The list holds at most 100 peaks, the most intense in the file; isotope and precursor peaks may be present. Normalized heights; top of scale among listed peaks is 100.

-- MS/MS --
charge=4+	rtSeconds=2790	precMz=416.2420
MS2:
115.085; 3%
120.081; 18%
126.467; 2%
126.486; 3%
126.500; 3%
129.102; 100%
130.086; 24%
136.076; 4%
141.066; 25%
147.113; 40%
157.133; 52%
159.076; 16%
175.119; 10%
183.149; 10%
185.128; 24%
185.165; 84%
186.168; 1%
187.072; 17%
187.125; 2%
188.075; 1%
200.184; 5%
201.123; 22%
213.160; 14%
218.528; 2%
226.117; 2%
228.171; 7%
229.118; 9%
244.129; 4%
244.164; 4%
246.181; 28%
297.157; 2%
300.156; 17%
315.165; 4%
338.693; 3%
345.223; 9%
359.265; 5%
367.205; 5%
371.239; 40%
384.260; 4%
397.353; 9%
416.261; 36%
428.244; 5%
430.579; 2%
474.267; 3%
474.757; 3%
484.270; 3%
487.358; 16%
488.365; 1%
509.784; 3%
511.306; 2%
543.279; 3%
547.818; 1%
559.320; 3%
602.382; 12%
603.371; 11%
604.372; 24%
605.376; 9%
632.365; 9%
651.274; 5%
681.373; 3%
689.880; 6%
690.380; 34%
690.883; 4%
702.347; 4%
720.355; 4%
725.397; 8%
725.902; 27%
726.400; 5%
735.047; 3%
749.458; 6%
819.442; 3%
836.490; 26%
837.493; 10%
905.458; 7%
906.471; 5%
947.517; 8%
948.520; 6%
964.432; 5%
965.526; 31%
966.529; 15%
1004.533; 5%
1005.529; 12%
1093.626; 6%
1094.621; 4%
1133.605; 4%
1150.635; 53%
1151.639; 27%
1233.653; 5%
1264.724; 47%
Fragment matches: 147.113 = y_1+; 246.181 = y_2+; 359.265 = y_3+; 487.358 = y_4+; 602.382 = y_5+; 749.458 = y_6+; 836.490 = y_7+; 965.526 = y_8+; 1093.626 = y_9+; 1150.635 = y_10+; 632.365 = y_11++; 689.880 = y_12++; 725.397 = y_13++; 213.160 = b_2+; 129.102 = y_1-H2O+; 130.086 = y_1-NH3+; 228.171 = y_2-H2O+; 947.517 = y_8-H2O+; 474.267 = y_8-H2O++; 474.757 = y_8-NH3++; 1133.605 = y_10-NH3+; 681.373 = y_12-NH3++; 185.165 = a_2+; 297.157 = int GKE-H2O; 300.156 = int LAD; 315.165 = int GKE; 120.081 = F immonium; 186.168 = a_2+ M+1; 488.365 = y_4+ M+1; 837.493 = y_7+ M+1; 948.520 = y_8-H2O+ M+1; 966.529 = y_8+ M+1; 1094.621 = y_9+ M+1; 1151.639 = y_10+ M+1
Ranking:
- VLADLGKESFDKIVK (99%)
PTMs: none
Calculated mass: 1660.9400 Da
Matched intensity: 52%
Cleavages seen: 13 of 14
Protein's organism: Sordaria macrospora
Residues the ladder does not order: V1-L2

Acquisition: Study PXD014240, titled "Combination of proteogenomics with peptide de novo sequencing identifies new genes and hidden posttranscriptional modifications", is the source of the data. Origin (species): Sordaria macrospora. Experimental condition: strain: R19027 (wild type); genotype: wild type; genome: PRJNA391581; material: mycelium; time: 7 days; medium: BMM liquid medium; method: trypsin digestion, pH 8. Proteins were subjected to digestion with trypsin.